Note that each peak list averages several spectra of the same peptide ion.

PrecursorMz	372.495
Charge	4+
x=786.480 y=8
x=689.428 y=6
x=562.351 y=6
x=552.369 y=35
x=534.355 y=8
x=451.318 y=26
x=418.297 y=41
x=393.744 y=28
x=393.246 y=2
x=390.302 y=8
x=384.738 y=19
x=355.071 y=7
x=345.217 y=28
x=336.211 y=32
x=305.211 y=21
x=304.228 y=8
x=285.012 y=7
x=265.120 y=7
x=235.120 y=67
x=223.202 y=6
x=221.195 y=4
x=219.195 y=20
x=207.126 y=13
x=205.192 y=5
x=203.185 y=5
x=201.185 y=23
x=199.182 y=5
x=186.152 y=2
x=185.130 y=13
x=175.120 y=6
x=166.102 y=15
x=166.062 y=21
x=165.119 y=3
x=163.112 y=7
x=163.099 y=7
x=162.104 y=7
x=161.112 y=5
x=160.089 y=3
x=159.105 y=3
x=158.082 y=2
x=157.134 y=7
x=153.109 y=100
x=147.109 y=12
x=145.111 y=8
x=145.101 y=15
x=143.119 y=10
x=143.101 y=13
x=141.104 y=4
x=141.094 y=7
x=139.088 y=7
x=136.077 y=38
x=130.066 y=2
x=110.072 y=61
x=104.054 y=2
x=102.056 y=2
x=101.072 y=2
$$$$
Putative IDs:
1) (itraq8)-LIAVPHTK(itraq8), probability 99%
Formula: C55[13C]14H119N17[15N]2O16
Calculated mass: 1485.9493 Da
Share of listed intensity explained: 39%
Bonds covered: 5 of 7
Stretches of unproven order: I2-V4
Ions assigned:
110.07  immonium H
305.21  whole tag
336.21  y3-H2O^2
345.22  y3^2
384.74  y4-H2O^2
390.30  a1
393.74  y4^2
418.30  b1
451.32  y1
534.36  y2-H2O
552.37  y2
689.43  y3
786.48  y4

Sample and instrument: In terms of species, the sample is from Escherichia coli. Ion dissociation was performed by HCD.